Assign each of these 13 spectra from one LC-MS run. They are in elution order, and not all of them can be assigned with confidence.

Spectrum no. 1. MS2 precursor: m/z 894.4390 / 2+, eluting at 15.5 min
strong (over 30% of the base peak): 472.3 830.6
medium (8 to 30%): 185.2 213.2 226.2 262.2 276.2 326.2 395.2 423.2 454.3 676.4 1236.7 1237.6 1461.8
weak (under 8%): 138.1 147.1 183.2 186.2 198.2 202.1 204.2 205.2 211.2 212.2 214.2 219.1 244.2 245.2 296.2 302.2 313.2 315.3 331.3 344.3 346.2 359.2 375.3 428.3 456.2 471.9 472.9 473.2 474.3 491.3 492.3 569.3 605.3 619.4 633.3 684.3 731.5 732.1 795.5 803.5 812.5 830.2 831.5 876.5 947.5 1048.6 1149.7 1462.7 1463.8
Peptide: IVIPQ[+0.9840]STTSEQEQGNR (about even)
Measured neutral mass: 1786.863 Da
Explained peaks: [(326.2, "b3"), (395.2, "a4"), (213.2, "b2"), (1236.7, "y11"), (185.2, "a2"), (1237.6, "y11+i"), (423.2, "b4"), (731.5, "y6"), (947.5, "y8"), (474.3, "y4"), (1048.6, "y9"), (1149.7, "y10"), (456.2, "y4-H2O"), (732.1, "y13²⁺"), (346.2, "y3")]

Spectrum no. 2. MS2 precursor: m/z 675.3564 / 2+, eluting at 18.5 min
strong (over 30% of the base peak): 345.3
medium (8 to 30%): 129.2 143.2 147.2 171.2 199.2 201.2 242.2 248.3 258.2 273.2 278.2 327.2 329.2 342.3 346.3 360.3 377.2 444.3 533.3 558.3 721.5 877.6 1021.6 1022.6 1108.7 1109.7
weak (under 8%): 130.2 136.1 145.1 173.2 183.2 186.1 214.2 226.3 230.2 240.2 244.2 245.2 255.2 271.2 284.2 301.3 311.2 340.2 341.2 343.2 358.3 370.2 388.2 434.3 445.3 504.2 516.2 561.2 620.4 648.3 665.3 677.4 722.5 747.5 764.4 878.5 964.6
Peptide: AGISGSGVYNVPTK (almost certain)
Calculated monoisotopic mass: 1348.6987 Da
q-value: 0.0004
Source protein: Fibroin heavy chain isoform X1 (LOC726750, A0A7M7GTK9)
Measured neutral mass: 1348.698 Da
Specificity: one end was not made by the enzyme
Explained peaks: [(345.3, "y3"), (721.5, "y6"), (1108.7, "y11"), (444.3, "y4"), (147.2, "y1"), (877.6, "y8"), (248.3, "y2"), (242.2, "b3"), (1021.6, "y10"), (558.3, "y5"), (1109.7, "y11+i"), (329.2, "b4"), (129.2, "b2"), (327.2, "y3-H2O"), (1022.6, "y10+i"), (301.3, "a4"), (214.2, "a3"), (964.6, "y9"), (722.5, "y6+i"), (136.1, "immonium Y"), (311.2, "b4-H2O"), (358.3, "a5"), (230.2, "y2-H2O")]

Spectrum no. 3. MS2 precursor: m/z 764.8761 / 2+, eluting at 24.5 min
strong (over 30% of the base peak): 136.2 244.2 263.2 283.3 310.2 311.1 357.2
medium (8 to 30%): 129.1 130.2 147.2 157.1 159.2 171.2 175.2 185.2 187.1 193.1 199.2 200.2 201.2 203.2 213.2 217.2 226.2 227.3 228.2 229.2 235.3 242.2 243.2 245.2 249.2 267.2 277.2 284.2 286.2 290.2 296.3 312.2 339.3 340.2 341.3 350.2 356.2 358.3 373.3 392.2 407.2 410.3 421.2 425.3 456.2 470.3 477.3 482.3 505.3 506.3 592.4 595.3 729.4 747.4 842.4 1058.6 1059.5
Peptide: ENLLSEIHDTNSR as its M+1 isotope (highly likely)
Calculated monoisotopic mass: 1526.7325 Da
Measured neutral mass: 1527.738 Da (M+1 peak)
Explained peaks: [(244.2, "b2"), (357.2, "b3"), (729.4, "y6"), (175.2, "y1"), (1058.6, "y9"), (226.2, "b2-H2O"), (477.3, "y4"), (339.3, "b3-H2O"), (842.4, "y7"), (1059.5, "y9+i"), (470.3, "b4"), (592.4, "y5"), (157.1, "y1-H2O")]

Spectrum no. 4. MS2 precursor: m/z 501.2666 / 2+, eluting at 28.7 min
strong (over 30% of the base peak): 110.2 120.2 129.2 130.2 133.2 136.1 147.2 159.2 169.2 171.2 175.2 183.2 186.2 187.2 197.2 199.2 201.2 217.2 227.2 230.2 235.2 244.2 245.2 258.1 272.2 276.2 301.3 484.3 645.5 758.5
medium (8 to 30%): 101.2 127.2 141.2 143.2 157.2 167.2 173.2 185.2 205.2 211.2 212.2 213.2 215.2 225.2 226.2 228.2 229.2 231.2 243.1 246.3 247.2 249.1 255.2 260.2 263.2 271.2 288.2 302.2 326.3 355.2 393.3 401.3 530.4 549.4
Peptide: QESKPSTPK (less likely) / EGGLVELER (less likely)
Different peptides fit this precursor.
Measured neutral mass: 1000.519 Da
Explained peaks under the best match: [(129.2, "y1-H2O"), (147.2, "y1"), (244.2, "y2"), (258.1, "b2"), (758.5, "b7"), (230.2, "a2"), (101.2, "a1")]

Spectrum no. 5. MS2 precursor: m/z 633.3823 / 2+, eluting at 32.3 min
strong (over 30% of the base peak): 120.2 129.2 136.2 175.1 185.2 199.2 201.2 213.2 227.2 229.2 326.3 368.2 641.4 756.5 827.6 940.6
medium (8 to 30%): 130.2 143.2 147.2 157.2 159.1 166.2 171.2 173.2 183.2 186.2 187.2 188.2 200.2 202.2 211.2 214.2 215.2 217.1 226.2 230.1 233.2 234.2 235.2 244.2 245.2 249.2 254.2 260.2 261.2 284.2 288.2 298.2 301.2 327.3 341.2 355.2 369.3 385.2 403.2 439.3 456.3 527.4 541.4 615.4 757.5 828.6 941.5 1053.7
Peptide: LVIIAN[+0.9840]NAAPLR (highly likely)
Calculated monoisotopic mass: 1264.7503 Da
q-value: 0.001
Source protein: Large ribosomal subunit protein eL30 (411380, A0A7M7R6X9)
Measured neutral mass: 1264.750 Da
Explained peaks: [(213.2, "b2"), (185.2, "a2"), (827.6, "y8"), (756.5, "y7"), (641.4, "y6"), (940.6, "y9"), (326.3, "b3"), (175.1, "y1"), (828.6, "y8+i"), (385.2, "y3"), (1053.7, "y10"), (157.2, "y1-H2O"), (527.4, "y5"), (757.5, "y7+i"), (288.2, "y2"), (298.2, "a3"), (941.5, "y9+i"), (439.3, "b4"), (456.3, "y4")]

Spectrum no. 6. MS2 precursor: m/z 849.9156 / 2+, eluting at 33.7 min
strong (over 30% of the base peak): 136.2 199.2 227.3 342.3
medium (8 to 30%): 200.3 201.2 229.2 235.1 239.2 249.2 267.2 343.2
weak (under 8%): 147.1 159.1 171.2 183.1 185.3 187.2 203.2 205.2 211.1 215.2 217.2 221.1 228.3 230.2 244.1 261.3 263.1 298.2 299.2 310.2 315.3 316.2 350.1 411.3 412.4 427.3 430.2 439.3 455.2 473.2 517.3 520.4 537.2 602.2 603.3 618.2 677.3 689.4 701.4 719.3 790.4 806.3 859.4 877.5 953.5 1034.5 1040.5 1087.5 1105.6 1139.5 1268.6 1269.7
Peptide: LIDLSTSYEHTAYVS (almost certain)
Calculated monoisotopic mass: 1697.8148 Da
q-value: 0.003
Source protein: Complement component 1 Q subcomponent-binding protein, mitochondrial (413762, A0A7M7R724)
Measured neutral mass: 1697.817 Da
Specificity: one end was not made by the enzyme
Explained peaks: [(199.2, "a2"), (342.3, "b3"), (136.2, "immonium Y"), (227.3, "b2"), (439.3, "y4"), (427.3, "a4"), (187.2, "y2-H2O"), (205.2, "y2"), (677.3, "y6"), (806.3, "y7"), (1139.5, "y10-H2O"), (455.2, "b4")]

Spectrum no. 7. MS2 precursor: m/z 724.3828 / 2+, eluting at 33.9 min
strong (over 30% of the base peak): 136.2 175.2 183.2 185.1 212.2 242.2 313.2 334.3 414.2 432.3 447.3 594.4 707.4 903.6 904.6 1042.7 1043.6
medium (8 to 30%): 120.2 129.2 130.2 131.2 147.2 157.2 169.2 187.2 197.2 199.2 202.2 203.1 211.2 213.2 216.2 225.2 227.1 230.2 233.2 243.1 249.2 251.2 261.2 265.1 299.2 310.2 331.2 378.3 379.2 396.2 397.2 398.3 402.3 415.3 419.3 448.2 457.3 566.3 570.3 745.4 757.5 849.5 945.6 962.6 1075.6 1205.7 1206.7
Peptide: DSQTIPVHIFYK (almost certain)
Calculated monoisotopic mass: 1446.7507 Da
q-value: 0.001
Source protein: Larval-specific very high density lipoprotein precursor (726182, A0A7M6UWP8)
Measured neutral mass: 1446.751 Da
Specificity: one end was not made by the enzyme
Explained peaks: [(414.2, "b4-H2O"), (903.6, "y7"), (136.2, "immonium Y"), (432.3, "b4"), (185.1, "b2-H2O"), (707.4, "y5"), (175.2, "a2"), (904.6, "y7+i"), (313.2, "b3-H2O"), (147.2, "y1"), (310.2, "y2"), (129.2, "y1-H2O"), (457.3, "y3"), (331.2, "b3"), (570.3, "y4"), (203.1, "b2"), (120.2, "immonium F")]

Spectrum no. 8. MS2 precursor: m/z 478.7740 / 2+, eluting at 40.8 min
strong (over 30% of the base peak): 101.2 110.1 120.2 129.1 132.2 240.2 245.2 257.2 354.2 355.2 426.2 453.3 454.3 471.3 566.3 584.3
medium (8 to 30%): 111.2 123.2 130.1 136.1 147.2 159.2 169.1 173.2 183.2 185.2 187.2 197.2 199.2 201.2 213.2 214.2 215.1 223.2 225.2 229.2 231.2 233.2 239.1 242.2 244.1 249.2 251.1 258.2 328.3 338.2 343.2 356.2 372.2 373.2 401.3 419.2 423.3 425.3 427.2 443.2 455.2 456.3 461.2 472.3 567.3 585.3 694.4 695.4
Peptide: QQDVIQLL (almost certain)
Calculated monoisotopic mass: 955.5338 Da
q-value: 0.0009
Source protein: Hexamerin 110 (Hex110, A0A7M6UMR7)
Measured neutral mass: 955.533 Da
Specificity: one end was not made by the enzyme
Explained peaks: [(101.2, "a1"), (355.2, "b3-NH3 or y3-H2O"), (471.3, "b4"), (454.3, "b4-NH3"), (453.3, "b4-H2O"), (132.2, "y1"), (245.2, "y2"), (584.3, "b5"), (240.2, "b2-NH3"), (257.2, "b2"), (354.2, "b3-H2O"), (566.3, "b5-H2O"), (372.2, "b3"), (239.1, "b2-H2O"), (472.3, "b4+i"), (694.4, "b6-H2O"), (455.2, "b4-NH3+i"), (585.3, "b5+i"), (229.2, "a2")]

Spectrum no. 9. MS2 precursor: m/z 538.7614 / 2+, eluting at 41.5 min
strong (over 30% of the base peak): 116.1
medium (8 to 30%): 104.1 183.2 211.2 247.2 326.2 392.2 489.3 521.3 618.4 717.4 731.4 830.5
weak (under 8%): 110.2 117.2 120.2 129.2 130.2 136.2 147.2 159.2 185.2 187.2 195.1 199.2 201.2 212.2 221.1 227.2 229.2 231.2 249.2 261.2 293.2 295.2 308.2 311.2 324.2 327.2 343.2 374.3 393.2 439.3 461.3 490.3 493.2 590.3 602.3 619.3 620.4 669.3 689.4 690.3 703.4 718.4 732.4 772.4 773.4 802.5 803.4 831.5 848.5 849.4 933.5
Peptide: LPPMYEVMP (almost certain)
Calculated monoisotopic mass: 1075.5082 Da
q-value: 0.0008
Source protein: Hexamerin 70b (Hex70b, Q6J4Q1)
Measured neutral mass: 1075.508 Da
Specificity: one end was not made by the enzyme
Explained peaks: [(116.1, "y1"), (104.1, "immonium M"), (183.2, "a2"), (211.2, "b2"), (830.5, "b7"), (731.4, "b6"), (247.2, "y2"), (136.2, "immonium Y"), (802.5, "a7"), (229.2, "y2-H2O"), (848.5, "y7-H2O"), (308.2, "b3"), (439.3, "b4"), (732.4, "b6+i"), (602.3, "b5"), (831.5, "b7+i"), (849.4, "y7-H2O+i"), (703.4, "a6"), (933.5, "a8")]

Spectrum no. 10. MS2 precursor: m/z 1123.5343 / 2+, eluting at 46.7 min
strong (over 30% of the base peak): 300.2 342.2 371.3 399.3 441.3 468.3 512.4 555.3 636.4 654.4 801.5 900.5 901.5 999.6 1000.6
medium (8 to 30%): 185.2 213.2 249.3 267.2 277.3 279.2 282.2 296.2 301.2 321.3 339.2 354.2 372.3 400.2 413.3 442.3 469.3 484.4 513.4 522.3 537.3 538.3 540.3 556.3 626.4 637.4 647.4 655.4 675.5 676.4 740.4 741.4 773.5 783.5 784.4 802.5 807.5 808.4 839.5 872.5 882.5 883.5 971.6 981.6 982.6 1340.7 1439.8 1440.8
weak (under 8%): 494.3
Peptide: NSHESVFVVPDEVPSDVLYN (almost certain)
Calculated monoisotopic mass: 2245.0539 Da
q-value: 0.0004
Source protein: Hexamerin 70b (Hex70b, Q6J4Q1)
Measured neutral mass: 2245.054 Da
Specificity: one end was not made by the enzyme
Explained peaks: [(900.5, "b8"), (999.6, "b9"), (801.5, "b7"), (636.4, "b6-H2O"), (654.4, "b6"), (1000.6, "b9+i"), (901.5, "b8+i"), (468.3, "b4"), (555.3, "b5"), (802.5, "b7+i"), (296.2, "y2"), (807.5, "y7"), (537.3, "b5-H2O"), (883.5, "b8-NH3"), (339.2, "b3"), (655.4, "b6+i"), (882.5, "b8-H2O"), (872.5, "a8"), (626.4, "a6"), (1439.8, "b13"), (279.2, "y2-NH3"), (982.6, "b9-NH3"), (981.6, "b9-H2O"), (185.2, "b2-NH3"), (783.5, "b7-H2O"), (773.5, "a7"), (1440.8, "b13+i"), (808.4, "y7+i"), (321.3, "b3-H2O"), (556.3, "b5+i"), (469.3, "b4+i"), (971.6, "a9"), (1340.7, "b12")]

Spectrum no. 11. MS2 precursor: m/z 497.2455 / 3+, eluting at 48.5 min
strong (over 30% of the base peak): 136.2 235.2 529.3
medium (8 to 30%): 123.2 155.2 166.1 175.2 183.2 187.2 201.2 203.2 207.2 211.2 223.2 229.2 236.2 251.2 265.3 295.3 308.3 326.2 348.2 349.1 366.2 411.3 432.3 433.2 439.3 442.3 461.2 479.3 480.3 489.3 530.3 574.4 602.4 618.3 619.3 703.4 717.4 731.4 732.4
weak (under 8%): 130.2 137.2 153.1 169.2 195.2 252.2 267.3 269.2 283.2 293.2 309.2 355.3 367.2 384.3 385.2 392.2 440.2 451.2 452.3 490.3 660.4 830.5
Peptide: LPPMYEVMPHLY (almost certain)
Calculated monoisotopic mass: 1488.7145 Da
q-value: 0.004
Source protein: Hexamerin 70b (Hex70b, Q6J4Q1)
Measured neutral mass: 1488.715 Da
Specificity: one end was not made by the enzyme
Explained peaks: [(529.3, "y4"), (136.2, "immonium Y"), (432.3, "y3"), (183.2, "a2"), (439.3, "b4"), (211.2, "b2"), (530.3, "y4+i"), (308.3, "b3"), (731.4, "b6"), (602.4, "b5"), (366.2, "b6²⁺"), (411.3, "a4"), (433.2, "y3+i"), (574.4, "a5"), (295.3, "y2"), (265.3, "y4²⁺"), (732.4, "b6+i"), (660.4, "y5"), (830.5, "b7"), (440.2, "b4+i")]

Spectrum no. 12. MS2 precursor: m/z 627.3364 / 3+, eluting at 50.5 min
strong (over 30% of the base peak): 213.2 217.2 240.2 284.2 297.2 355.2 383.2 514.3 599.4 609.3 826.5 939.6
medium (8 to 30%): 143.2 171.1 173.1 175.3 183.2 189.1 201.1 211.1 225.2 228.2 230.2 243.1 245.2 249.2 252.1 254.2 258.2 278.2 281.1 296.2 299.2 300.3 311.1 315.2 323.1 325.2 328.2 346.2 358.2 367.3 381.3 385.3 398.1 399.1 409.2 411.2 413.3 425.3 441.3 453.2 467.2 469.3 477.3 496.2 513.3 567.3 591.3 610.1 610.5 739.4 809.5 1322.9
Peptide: MGIGSIPDAVLSLLDNHK (highly likely)
Calculated monoisotopic mass: 1878.9873 Da
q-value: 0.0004
Source protein: Uncharacterized protein LOC409180 isoform X1 (LOC409180, A0A7M7IMH5)
Measured neutral mass: 1878.987 Da
Specificity: one end was not made by the enzyme
Explained peaks: [(284.2, "y2"), (609.3, "y5-NH3"), (826.5, "y7"), (939.6, "y8"), (398.1, "y3"), (496.2, "y4-NH3"), (171.1, "b2-H2O"), (809.5, "y7-NH3"), (739.4, "y6"), (189.1, "b2"), (409.2, "y11³⁺"), (513.3, "y4"), (441.3, "y12³⁺")]

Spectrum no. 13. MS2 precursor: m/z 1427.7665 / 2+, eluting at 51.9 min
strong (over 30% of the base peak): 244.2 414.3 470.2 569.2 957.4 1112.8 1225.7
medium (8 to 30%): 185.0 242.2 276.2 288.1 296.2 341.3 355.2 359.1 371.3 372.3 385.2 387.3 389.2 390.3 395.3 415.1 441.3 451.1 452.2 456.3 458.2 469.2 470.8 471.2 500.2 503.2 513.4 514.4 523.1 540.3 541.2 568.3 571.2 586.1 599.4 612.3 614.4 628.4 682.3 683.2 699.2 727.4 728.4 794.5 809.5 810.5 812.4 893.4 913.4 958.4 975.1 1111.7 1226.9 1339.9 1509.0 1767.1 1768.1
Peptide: QAGDDVLQFIEEGLINPTSVLTVGLPK as its M+1 isotope (almost certain)
Calculated monoisotopic mass: 2852.5171 Da
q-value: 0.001
Source protein: Quinone oxidoreductase-like protein 2-like (LOC552665, A0A7M6UW21)
Measured neutral mass: 2853.518 Da (M+1 peak)
Explained peaks: [(470.2, "b5-NH3"), (244.2, "y2"), (569.2, "b6-NH3"), (414.3, "y4"), (957.4, "b9-NH3"), (1225.7, "y12"), (1111.7, "y11"), (469.2, "b5-H2O"), (568.3, "b6-H2O"), (513.4, "y5"), (372.3, "b4"), (614.4, "y6"), (699.2, "b7"), (682.3, "b7-NH3"), (1509.0, "y15"), (727.4, "y7"), (355.2, "b4-NH3"), (1226.9, "y12+i"), (958.4, "b9-NH3+i"), (810.5, "b8-NH3 or y16-H2O²⁺"), (1768.1, "y17+i"), (1767.1, "y17"), (809.5, "y8-NH3 or b8-H2O"), (586.1, "b6")]

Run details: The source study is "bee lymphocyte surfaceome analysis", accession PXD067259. Sampled organism(s): Apis mellifera. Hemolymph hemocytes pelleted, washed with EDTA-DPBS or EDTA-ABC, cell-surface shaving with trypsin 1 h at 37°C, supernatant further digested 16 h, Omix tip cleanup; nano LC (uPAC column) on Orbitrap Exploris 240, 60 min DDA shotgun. Experimental condition: material: hemocytes; extract: cell-surface tryptic shaving peptides. Protease used: trypsin. Precursors were fragmented using HCD; instrument: Orbitrap Exploris 240. Fragment tolerance: 0.5 m/z.